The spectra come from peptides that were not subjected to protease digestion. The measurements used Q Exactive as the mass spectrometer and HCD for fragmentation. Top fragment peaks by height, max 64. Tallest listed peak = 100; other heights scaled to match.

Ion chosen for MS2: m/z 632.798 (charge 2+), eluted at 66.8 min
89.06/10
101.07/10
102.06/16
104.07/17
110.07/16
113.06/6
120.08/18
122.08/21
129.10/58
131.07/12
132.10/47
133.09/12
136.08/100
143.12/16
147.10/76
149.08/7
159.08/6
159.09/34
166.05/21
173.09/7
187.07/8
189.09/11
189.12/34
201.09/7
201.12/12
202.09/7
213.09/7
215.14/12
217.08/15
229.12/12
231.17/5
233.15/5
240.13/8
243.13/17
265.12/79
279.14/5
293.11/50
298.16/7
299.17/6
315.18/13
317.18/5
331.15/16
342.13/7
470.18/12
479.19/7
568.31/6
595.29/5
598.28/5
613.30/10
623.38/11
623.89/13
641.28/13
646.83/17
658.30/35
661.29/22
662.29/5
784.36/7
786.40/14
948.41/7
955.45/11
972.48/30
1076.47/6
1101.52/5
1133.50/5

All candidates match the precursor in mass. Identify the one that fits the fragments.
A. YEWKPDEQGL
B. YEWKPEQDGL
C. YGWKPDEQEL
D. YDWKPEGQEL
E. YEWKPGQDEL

YEWKPDEQGL (A). b and y ions that find a matching peak: 12 for A, 10 for B, 3 for C, 3 for D and 8 for E.

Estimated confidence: 99%
What each peak is: 101.07 imm. Q | 102.06 imm. E | 132.10 y1 | 136.08 imm. Y | 159.09 imm. W | 189.12 y2 | 213.09 internal PD | 265.12 a2 | 293.11 b2 | 299.17 y3-H2O | 315.18 internal WK | 317.18 y3 | 342.13 internal PDE | 479.19 b3 | 641.28 y6-NH3 | 658.30 y6 | 786.40 y7 | 948.41 b7 | 955.45 y8-NH3 | 972.48 y8 | 1076.47 b8 | 1101.52 y9 | 1133.50 b9